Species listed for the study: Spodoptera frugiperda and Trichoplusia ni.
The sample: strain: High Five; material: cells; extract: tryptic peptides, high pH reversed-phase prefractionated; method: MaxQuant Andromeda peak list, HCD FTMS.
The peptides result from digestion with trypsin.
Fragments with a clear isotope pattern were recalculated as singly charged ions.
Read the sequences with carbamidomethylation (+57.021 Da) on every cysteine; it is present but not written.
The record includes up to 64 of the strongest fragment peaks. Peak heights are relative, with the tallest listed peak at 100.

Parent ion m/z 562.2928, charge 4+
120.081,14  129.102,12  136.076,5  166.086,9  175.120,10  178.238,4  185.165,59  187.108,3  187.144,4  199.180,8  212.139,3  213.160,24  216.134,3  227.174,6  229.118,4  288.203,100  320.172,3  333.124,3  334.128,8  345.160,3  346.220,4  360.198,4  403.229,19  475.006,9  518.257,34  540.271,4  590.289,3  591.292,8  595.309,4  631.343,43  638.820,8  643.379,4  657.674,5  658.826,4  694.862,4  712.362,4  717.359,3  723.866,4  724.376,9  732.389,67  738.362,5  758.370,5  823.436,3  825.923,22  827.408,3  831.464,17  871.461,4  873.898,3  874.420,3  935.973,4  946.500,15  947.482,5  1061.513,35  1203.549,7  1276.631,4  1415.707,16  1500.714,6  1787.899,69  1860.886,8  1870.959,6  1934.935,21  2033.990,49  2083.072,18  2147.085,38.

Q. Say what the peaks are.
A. y1 +R (175.120); y2 +I (288.203); y3 +D (403.229); y4 +D (518.257); y5 +L (631.343); y6 +T (732.389); y7 +V (831.464); y8 +D (946.500); y9 +D (1061.513); y10(2+) +K (595.309); y11 +S (1276.631); y11(2+) (638.820); y12(2+) +F (712.362); y15(2+) +GGL (825.923); y16 +H (1787.899); y17 +M[Oxidation] (1934.935); y18 +V (2033.990); y19 +L (2147.085); b2 +VL (213.160); b13 (1415.707); a2 (185.165); internal SK (216.134); internal LD (229.118); internal LVM[Oxidation] (360.198); immonium F (120.081)

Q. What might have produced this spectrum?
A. VLVM[Oxidation]HGGLFSKDDVTLDDIR
Confidence: 99%

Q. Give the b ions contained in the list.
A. b2 and b13.

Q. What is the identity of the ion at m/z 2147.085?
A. The signal at m/z 2147.085 is annotated y19: the last 19 residues (LVMHGGLFSKDDVTLDDIR), charge 1+.

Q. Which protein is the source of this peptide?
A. protein-serine/threonine phosphatase (SFRICE_011467, A0A2H1WF28, Spodoptera frugiperda), residues 339 to 358 (not unique: other genes encoding it, 2).

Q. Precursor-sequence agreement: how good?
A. The expected m/z is 562.2926, making the error +0.4 ppm.